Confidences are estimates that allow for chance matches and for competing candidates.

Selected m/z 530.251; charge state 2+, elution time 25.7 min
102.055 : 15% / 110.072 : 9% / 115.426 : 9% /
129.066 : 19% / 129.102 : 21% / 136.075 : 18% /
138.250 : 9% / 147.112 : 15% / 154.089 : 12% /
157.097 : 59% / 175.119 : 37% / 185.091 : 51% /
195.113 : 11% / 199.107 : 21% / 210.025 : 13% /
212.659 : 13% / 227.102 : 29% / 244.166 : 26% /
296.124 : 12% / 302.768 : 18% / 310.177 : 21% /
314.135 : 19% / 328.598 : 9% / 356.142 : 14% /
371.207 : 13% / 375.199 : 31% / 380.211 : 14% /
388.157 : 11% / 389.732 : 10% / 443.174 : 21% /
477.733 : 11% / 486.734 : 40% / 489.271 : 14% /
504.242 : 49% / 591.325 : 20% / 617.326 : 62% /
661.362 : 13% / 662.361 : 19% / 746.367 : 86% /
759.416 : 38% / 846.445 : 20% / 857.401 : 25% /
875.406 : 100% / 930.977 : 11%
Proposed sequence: SPEEIEAER
ID confidence: almost certain
Next best: none
Monoisotopic mass: 1058.4880 Da
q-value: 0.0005
Precursor neutral mass: 1058.487 Da
Order taken from the database: A7-E8
Marked peaks: 102.055 [immonium E]; 157.097 [a2]; 175.119 [y1]; 185.091 [b2]; 199.107 [int(PE-28)]; 227.102 [int(PE)]; 296.124 [b3-18]; 314.135 [b3]; 375.199 [y3]; 443.174 [b4]; 477.733 [y8-18^2+]; 486.734 [y8^2+]; 504.242 [y4]; 617.326 [y5]; 746.367 [y6]; 857.401 [y7-18]; 875.406 [y7]

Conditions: Protease: trypsin.